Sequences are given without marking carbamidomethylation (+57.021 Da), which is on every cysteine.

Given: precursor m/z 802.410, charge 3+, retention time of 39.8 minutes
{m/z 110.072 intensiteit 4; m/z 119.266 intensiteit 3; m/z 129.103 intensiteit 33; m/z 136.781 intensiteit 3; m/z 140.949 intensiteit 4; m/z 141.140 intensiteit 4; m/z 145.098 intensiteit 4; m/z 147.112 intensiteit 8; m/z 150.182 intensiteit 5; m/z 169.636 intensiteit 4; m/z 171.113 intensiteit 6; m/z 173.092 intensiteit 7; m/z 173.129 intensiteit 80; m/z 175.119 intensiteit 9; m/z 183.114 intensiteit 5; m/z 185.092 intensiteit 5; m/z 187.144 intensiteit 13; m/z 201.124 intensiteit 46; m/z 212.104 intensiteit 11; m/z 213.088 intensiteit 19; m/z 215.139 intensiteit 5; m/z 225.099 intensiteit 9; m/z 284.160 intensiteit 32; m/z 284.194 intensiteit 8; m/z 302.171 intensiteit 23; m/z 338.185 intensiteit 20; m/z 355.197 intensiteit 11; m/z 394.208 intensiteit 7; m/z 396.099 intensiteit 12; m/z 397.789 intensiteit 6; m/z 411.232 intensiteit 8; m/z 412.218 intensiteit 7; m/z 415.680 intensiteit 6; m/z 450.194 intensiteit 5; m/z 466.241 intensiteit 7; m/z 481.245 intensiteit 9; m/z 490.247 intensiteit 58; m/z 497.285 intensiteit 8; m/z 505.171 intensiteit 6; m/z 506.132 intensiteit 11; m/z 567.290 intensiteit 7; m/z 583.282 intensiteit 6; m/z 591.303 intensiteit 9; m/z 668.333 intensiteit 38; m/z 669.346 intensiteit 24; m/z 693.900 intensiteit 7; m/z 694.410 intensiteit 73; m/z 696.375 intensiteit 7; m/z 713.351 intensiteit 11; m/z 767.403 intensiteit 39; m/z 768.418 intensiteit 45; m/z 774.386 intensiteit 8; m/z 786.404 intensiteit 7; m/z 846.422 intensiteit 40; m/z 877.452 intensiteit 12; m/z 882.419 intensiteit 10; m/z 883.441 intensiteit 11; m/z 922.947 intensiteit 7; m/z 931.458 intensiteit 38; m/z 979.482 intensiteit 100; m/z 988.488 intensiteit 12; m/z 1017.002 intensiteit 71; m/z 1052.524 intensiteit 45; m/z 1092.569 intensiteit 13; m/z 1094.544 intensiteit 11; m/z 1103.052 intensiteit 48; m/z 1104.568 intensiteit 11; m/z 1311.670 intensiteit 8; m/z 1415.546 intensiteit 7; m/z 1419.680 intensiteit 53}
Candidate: SLTAGNGIGSKPDDLPDVTTQYR, 99%
Share of listed intensity explained: 71%
Protein: Phospholipase B1, membrane-associated (PLB1, Q6P1J6)
Protein's organism: Homo sapiens
Explained peaks: internal-TA-CO 145.098, internal-GI 171.113, internal-TA 173.092, a2 173.129, y1 175.119, b2-H2O 183.114, internal-PD-CO 185.092, internal-LT-CO 187.144, b2 201.124, internal-PD 213.088, internal-LT 215.139, b3-H2O 284.160, b3 302.171, y2 338.185, b4-H2O 355.197, b5-H2O 412.218, y3 466.241, y8-H2O++ 481.245, y8++ 490.247, y4 567.290, b7-H2O 583.282, b13-NH3++ 591.303, y5 668.333, b8-H2O 696.375, y6 767.403, y13++ 774.386, y15++ 846.422, y7 882.419, y17-NH3++ 922.947, y17++ 931.458, y8 979.482, y18++ 988.488, y19++ 1017.002, y20++ 1052.524, y9 1092.569, y21-NH3++ 1094.544, y21++ 1103.052, y12 1419.680

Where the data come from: Sample from Homo sapiens. The experiment used HCD for fragmentation.